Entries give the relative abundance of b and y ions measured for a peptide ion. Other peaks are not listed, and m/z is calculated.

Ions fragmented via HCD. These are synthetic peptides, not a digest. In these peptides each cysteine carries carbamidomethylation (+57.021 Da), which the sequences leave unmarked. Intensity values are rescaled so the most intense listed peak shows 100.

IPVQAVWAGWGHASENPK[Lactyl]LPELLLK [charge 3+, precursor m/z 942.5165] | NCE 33
712.460|100% y6
211.144|53% b2
1122.713|51% y9
1109.586|33% y19++
260.197|27% y2
147.113|26% y1
1452.831|23% y12
438.271|23% b4
825.544|20% y7
486.365|19% y4
509.308|19% b5
1194.639|18% y21++
373.281|18% y3
310.213|17% b3
1523.868|17% y13
608.377|15% b6
1236.756|15% y10
1016.547|13% y18++
852.418|12% b16++
1165.615|12% b11
561.860|11% y9++
1159.121|9% y20++
687.359|8% b13++
1001.003|8% b18++
952.517|8% y16++
1717.948|8% y15
859.478|7% y15++
187.144|7% y3++
981.028|7% y17++
1308.203|6% y23++
795.397|6% b15++
830.967|6% y14++
651.841|5% b12++
1356.729|5% y24++
1365.799|5% y11
865.493|5% b8
794.456|5% b7

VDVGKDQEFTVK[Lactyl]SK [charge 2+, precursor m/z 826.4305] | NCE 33
234.145|100% y2
434.261|92% y3
1153.573|57% y9
719.383|54% y12++
669.849|47% y11++
147.113|42% y1
1038.547|34% y8
215.103|33% b2
1338.690|33% y11
910.488|27% y7
634.377|26% y5
781.445|25% y6
533.329|18% y4
776.896|16% y13++
614.314|15% b6

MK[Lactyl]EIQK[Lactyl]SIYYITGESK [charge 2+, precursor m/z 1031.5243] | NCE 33
521.257|100% y5
1160.583|99% y10
797.404|82% y7
960.467|75% y8
634.341|66% y6
420.209|56% y4
234.145|55% y2
147.113|50% y1
1360.699|46% y11
989.497|25% b7

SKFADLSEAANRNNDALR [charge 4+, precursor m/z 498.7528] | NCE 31
557.789|100% y10++
175.119|57% y1
622.311|56% y11++
522.271|51% y9++
665.827|50% y12++
549.267|26% b5
486.752|24% y8++
359.240|22% y3
749.383|19% b7
662.351|16% b6
216.134|12% b2
444.220|11% y12+++
288.203|7% y2
878.425|7% b8
363.203|7% b3
474.267|4% y4
429.731|4% y7++
439.716|3% b8++
434.240|3% b4
949.463|3% b9
815.401|2% y15++
275.137|2% b5++
817.382|2% b15++
909.442|1% b17++
779.882|1% y14++
331.679|1% b6++
702.353|1% y6

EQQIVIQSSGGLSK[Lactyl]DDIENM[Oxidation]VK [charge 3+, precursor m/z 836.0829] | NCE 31
979.440|100% y8
636.302|73% y5
1266.588|59% y10
499.251|59% b4
598.320|54% b5
864.413|49% y7
1179.556|43% y9
147.113|39% y1
507.260|39% y4
386.167|35% b3
749.386|31% y6
711.404|28% b6
246.181|27% y2
393.217|25% y3
258.108|25% b2
633.798|18% y10++
834.393|13% y15++
1436.694|12% y12
590.282|12% y9++
1379.672|9% y11
898.423|8% y16++
790.877|7% y14++
926.494|7% b8
1180.568|7% b21++
1580.747|6% y14
375.197|6% y6++
1667.779|6% y15
1127.569|5% b11
1493.715|3% y13
1013.526|3% b9
1070.548|2% b10
954.965|2% y17++

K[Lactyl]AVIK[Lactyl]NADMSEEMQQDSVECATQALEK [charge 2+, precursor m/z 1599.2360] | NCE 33
371.229|100% b3
272.160|38% b2
689.383|15% y6
760.420|15% y7
460.277|14% y4
276.155|9% y2
389.239|8% y3

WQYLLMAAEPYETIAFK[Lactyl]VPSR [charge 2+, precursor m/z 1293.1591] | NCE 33
1479.784|100% y12
315.145|73% b2
359.204|50% y3
478.208|39% b3
1608.827|26% y13
1750.901|22% y15
1679.864|21% y14
458.272|19% y4
175.119|17% y1
941.474|16% y16++
1090.625|15% y9
805.457|14% y6
591.293|13% b4
658.388|13% y5
876.494|13% y7
1881.942|12% y16
989.578|6% y8
1382.731|5% y11
1995.026|5% y17
1219.668|4% y10
1054.558|4% y18++
704.377|4% b5
906.454|4% b7

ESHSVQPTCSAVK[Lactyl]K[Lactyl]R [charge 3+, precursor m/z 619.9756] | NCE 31
175.119|100% y1
674.420|49% y4
832.489|47% y6
575.351|43% y3
668.300|38% b6
375.235|26% y2
441.173|23% b4
540.241|22% b5
745.457|20% y5
288.179|15% y3++
221.090|10% b4++
433.704|9% b8++
337.713|7% y4++
416.748|6% y6++
354.141|6% b3
373.232|3% y5++
592.754|1% b11++
765.353|1% b7

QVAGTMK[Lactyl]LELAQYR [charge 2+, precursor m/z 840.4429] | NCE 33
175.119|100% y1
779.405|99% y6
892.489|87% y7
788.397|78% b7
650.362|76% y5
1092.605|74% y8
228.134|73% b2
537.278|67% y4
466.241|43% y3
338.182|42% y2
1223.645|41% y9
1452.752|37% y12
299.171|35% b3
1381.714|26% y11
356.193|18% b4
588.281|9% b6

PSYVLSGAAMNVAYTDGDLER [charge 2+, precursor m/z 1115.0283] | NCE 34
348.155|100% b3
589.294|92% y5
417.246|65% y3
1669.749|57% y16
447.224|55% b4
175.119|50% y1
1454.658|49% y13
1039.469|47% y9
1582.717|46% y15
1383.621|37% y12
185.092|36% b2
1782.833|35% y17
1252.580|32% y11
805.369|24% y7
1525.695|21% y14
1138.537|19% y10
968.432|17% y8
1190.587|16% b12
560.308|10% b5
704.321|9% y6
304.162|7% y2
775.398|6% b8

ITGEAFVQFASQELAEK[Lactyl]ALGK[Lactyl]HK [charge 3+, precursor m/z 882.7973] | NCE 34
147.113|100% y1
684.380|57% y11++
215.139|38% b2
725.430|33% y6
654.393|30% y5
1238.710|26% y10
1582.844|26% y13
541.309|25% y4
925.547|25% y7
1125.626|20% y9
1367.753|19% y11
900.978|18% y15++
1054.589|17% y8
718.377|12% b7